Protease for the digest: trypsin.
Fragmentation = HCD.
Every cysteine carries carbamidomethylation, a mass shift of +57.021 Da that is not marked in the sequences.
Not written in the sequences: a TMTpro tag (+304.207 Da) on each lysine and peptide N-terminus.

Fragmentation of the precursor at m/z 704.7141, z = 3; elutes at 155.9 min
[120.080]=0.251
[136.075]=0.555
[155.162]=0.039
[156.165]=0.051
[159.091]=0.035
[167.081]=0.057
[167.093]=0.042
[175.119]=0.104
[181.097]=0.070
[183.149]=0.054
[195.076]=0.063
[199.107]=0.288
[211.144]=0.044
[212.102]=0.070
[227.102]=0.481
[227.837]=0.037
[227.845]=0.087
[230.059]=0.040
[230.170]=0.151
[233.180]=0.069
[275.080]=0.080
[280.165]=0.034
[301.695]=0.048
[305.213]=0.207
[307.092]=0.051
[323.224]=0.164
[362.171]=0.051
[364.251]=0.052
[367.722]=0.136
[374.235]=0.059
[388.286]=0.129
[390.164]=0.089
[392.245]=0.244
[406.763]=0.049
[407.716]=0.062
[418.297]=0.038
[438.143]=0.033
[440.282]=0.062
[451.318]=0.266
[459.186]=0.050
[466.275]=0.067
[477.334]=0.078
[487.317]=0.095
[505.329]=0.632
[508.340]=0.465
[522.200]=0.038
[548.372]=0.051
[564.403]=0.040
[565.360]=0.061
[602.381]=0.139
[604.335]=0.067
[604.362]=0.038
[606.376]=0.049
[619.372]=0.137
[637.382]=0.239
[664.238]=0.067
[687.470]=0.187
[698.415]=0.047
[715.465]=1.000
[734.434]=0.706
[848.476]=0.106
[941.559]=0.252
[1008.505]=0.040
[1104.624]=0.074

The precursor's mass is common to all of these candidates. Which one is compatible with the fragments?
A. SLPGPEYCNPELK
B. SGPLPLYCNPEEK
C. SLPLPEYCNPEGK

(C)

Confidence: 99%
Identified fragments: imm. Y = 136.075, internal LP-CO = 183.149, internal PE-CO = 199.107, internal LP = 211.144, internal NP = 212.102, internal PE = 227.102, internal CN = 275.080, whole tag = 305.213, a1 = 364.251, y4²⁺ = 367.722, internal PEY = 390.164, b1 = 392.245, internal YCN = 438.143, y1 = 451.318, a2 = 477.334, b2-H2O = 487.317, b2 = 505.329, y2 = 508.340, b3 = 602.381, y3-H2O = 619.372, y3 = 637.382, internal PEYCN = 664.238, a4 = 687.470, b4 = 715.465, y4 = 734.434, y5 = 848.476, b6 = 941.559, y6 = 1008.505, b7 = 1104.624